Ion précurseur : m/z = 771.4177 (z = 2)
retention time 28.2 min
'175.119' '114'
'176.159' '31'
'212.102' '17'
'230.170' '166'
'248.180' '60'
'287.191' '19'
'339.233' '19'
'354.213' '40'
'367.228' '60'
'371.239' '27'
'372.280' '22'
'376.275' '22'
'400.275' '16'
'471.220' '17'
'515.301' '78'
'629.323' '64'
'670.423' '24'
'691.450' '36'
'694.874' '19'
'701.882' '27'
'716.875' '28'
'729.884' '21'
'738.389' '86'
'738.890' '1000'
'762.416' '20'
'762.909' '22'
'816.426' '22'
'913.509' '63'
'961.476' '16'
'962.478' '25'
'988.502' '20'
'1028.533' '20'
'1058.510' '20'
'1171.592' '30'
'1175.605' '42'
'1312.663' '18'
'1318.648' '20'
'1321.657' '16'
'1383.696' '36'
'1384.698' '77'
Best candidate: (+229.16)-HFDNESVLPVR (secure, 99%)
Theoretical neutral mass: 1540.8201 Da
Explained intensity: 30%
Cleavages seen: 7 of 10
Source protein: Peptidase C39 domain-containing protein (E8L03_20165, A0ABX6NK89)
Protein's organism: Oceanidesulfovibrio marinus
Observed mass: 1540.821 Da
Annotated peaks:
| m/z | ion |
|---|---|
| 175.119 | y1 |
| 230.170 | tag ion |
| 339.233 | a1 |
| 354.213 | y3-NH3 |
| 367.228 | b1 |
| 371.239 | y3 |
| 471.220 | b6-H2O²⁺ |
| 629.323 | b3 |
| 670.423 | y6 |
| 762.416 | parent-H2O²⁺ |
| 762.909 | parent-NH3²⁺ |
| 913.509 | y8 |
| 1028.533 | y9 |
| 1058.510 | b7 |
| 1171.592 | b8 |
| 1175.605 | y10 |

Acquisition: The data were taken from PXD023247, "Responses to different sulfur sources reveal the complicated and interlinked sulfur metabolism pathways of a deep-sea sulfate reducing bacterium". Organism of origin: Oceanidesulfovibrio marinus. Recorded for this sample: run type: fraction series; strain: CS1; material: cells. Protease: trypsin. Note that the data were acquired on Q Exactive Plus with HCD fragmentation.